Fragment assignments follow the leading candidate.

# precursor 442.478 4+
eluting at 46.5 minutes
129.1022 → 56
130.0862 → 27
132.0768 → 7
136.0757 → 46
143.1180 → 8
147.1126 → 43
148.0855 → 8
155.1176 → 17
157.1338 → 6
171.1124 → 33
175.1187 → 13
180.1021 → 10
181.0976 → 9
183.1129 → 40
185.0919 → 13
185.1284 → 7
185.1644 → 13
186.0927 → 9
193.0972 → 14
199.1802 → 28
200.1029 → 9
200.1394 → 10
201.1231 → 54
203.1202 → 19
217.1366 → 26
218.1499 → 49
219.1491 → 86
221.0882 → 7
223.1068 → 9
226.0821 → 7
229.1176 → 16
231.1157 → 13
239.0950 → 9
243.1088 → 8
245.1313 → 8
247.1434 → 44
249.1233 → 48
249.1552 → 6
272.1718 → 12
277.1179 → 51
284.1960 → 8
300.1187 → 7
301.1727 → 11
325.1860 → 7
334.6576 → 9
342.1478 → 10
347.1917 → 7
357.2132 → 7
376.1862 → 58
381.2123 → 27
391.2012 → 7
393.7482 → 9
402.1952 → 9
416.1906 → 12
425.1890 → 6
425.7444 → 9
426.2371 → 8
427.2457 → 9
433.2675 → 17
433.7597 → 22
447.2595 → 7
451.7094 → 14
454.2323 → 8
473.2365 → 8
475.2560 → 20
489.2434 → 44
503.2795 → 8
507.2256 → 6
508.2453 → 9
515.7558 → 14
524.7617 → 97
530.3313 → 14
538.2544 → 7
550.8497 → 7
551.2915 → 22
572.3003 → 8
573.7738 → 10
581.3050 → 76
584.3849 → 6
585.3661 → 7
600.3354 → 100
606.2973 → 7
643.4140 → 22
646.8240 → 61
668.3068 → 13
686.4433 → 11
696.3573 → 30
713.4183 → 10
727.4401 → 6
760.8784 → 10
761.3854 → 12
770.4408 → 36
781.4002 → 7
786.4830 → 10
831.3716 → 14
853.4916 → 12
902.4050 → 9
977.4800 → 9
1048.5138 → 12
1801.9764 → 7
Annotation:
mz,ion
129.1022,y1-H2O
130.0862,y1-NH3
136.0757,imm Y
147.1126,y1
157.1338,internal-LA-CO
185.1284,internal-LA
200.1394,y2-H2O
201.1231,y2-NH3
203.1202,internal-VM-CO
217.1366,internal-ML-CO
218.1499,y2
219.1491,a2
229.1176,internal-EV
231.1157,internal-VM
245.1313,internal-ML
247.1434,b2
249.1233,internal-FE-CO
277.1179,internal-FE
376.1862,b3
381.2123,y3
447.2595,a4
475.2560,b4
489.2434,y8^2+
507.2256,internal-FEVM
515.7558,y9-H2O^2+
524.7617,y9^2+
572.3003,y10-H2O^2+
581.3050,y10^2+
606.2973,b5
646.8240,y11^2+
696.3573,y12^2+
760.8784,y13^2+
761.3854,y13^2+ isotope
977.4800,y8
1048.5138,y9
Peptide call: VFEVMLATDRSHYAK, near certain, 99%
Modified residues: none
Intensity explained: 57%
Backbone bonds with an ion: 9 of 14
Protein match: Protein-L-isoaspartate(D-aspartate) O-methyltransferase (PCMT1, P22061)
Position in protein: 28-42
Organism: Homo sapiens
Residues whose order the peaks leave open: V1-F2, T8-H12

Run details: Sample species: Homo sapiens. Sample details: strain: HEK293; material: cell lysate; extract: GFP-Trap affinity pull-down. The peptides result from digestion with trypsin. Data were collected with HCD fragmentation on Q Exactive HF-X.